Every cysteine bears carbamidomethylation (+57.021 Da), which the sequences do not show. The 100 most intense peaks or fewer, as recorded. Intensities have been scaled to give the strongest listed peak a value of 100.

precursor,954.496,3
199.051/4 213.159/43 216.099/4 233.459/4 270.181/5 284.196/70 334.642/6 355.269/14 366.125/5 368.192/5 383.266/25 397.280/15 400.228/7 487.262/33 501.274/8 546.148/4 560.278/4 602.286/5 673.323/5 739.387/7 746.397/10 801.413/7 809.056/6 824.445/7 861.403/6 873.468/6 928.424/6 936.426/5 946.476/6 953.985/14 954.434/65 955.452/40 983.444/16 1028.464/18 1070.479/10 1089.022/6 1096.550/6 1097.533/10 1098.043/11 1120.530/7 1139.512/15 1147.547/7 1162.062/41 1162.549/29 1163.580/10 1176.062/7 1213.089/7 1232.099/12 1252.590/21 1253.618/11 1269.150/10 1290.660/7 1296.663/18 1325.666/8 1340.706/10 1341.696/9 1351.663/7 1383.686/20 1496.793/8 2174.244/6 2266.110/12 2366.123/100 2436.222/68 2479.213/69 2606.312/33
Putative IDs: none found

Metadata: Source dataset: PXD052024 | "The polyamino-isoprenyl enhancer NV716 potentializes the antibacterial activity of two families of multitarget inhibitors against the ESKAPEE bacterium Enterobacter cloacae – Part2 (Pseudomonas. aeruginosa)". The material is from Pseudomonas aeruginosa BWHPSA046. The peptides come from proteins digested with trypsin. Instrument used: Q Exactive Plus. The software merged each recognised isotope cluster into one peak at charge 1.